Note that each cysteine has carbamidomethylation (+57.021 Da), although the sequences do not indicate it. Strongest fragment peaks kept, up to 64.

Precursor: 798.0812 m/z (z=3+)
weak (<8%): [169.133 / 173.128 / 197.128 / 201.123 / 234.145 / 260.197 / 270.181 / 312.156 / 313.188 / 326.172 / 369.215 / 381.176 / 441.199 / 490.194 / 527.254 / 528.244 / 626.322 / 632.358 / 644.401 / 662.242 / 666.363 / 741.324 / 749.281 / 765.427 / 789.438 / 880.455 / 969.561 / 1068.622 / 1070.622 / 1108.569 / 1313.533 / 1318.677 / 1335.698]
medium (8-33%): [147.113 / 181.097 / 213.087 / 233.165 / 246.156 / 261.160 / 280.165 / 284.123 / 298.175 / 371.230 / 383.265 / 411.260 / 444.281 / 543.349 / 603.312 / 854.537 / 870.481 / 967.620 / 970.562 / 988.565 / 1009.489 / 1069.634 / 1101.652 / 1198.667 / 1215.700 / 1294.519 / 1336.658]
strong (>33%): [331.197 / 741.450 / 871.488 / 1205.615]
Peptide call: ETVSFGPNYDDSLLIPTVLPSK
Confidence in the match: strong, 90%
Elemental formula: C109H170N24O36; Calculated monoisotopic mass: 2391.2210 Da; Error: +0.3 ppm; Matched intensity: 44%; Neutral mass: 2391.222 Da
Annotation: y1 = 147.113, b2-H2O = 213.087, y2 = 234.145, int(PTV-H2O) = 280.165, int(PTV) = 298.175, b3-H2O = 312.156, y3-H2O = 313.188, y3 = 331.197, y7++ = 371.230, int(IPTV) = 411.260, y4 = 444.281, int(PNYD) = 490.194, y5 = 543.349, y6 = 644.401, y7 = 741.450, y8 = 854.537, y9 = 967.620, b12-H2O = 1294.519

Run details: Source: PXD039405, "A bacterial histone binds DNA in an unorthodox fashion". Recorded for this sample: organism: Bdellovibrio bacteriovorus; material: cells; extract: whole cell extract; method: Q Exactive, HCD, 120 min gradient. Digestion protease: trypsin. Ion dissociation was performed by HCD.